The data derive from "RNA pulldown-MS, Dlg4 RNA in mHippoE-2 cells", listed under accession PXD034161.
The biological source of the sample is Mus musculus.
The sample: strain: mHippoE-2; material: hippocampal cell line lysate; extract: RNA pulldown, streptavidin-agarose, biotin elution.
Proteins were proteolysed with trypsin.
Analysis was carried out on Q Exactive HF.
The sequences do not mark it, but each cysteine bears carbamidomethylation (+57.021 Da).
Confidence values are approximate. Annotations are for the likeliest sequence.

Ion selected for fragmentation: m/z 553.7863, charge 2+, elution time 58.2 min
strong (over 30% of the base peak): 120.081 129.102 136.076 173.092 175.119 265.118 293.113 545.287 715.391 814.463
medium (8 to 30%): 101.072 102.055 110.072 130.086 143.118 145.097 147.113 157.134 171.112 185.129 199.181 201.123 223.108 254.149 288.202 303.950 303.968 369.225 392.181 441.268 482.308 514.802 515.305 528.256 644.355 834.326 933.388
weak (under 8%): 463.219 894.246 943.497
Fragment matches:
102.06  imm E
136.08  imm Y
143.12  internal-VA-CO
171.11  internal-VA
175.12  y1
265.12  a2
293.11  b2
392.18  b3
463.22  b4
528.26  y4-NH3
545.29  y4
644.36  y5
715.39  y6
814.46  y7
943.50  y8
Candidates, best first: {"YEVAVPLCR": "99%"}
Elemental formula: C49H79N13O14S; Theoretical neutral mass: 1105.5590 Da; Explained intensity: 59%; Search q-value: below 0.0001; Protein match: Kinesin light chain 3 (Klc3, Q91W40); Species: Mus musculus; Observed mass: 1105.558 Da; Order not shown by the fragments: P6-C8